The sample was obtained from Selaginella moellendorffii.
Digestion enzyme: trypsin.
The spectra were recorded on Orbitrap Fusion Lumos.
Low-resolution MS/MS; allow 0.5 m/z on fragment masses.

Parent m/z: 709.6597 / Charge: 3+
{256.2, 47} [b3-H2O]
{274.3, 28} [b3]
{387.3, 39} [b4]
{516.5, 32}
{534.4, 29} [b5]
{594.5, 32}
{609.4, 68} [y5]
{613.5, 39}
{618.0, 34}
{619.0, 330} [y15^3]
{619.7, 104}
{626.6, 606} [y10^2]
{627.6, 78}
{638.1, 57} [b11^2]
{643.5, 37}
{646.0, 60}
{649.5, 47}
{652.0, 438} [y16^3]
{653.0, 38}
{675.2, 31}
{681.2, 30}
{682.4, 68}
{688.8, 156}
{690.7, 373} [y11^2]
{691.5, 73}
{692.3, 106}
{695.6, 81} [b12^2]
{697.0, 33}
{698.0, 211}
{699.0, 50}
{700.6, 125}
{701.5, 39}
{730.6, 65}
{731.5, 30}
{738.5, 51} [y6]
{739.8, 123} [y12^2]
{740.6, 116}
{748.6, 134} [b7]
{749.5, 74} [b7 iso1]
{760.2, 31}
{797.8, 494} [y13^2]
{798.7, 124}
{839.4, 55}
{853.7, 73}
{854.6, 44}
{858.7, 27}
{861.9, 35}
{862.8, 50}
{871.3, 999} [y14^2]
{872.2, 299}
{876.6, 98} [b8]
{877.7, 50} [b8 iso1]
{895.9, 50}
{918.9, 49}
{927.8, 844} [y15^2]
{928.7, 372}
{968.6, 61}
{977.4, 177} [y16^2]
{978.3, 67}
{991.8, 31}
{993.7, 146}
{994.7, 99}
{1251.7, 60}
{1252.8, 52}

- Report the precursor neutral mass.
  That works out to 2125.957 Da: (m/z − 1.00728) × 3.

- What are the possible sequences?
  #1 SSVLM[Oxidation]DVKPWDDETDM[Oxidation]VK - 99%

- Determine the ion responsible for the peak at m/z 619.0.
  That peak, m/z 619.0, is y15^3: the last 15 residues (LMDVKPWDDETDMVK), charge 3+.

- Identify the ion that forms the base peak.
  Assignment for m/z 871.3: y14^2, i.e. the last 14 residues (MDVKPWDDETDMVK), charge 2+.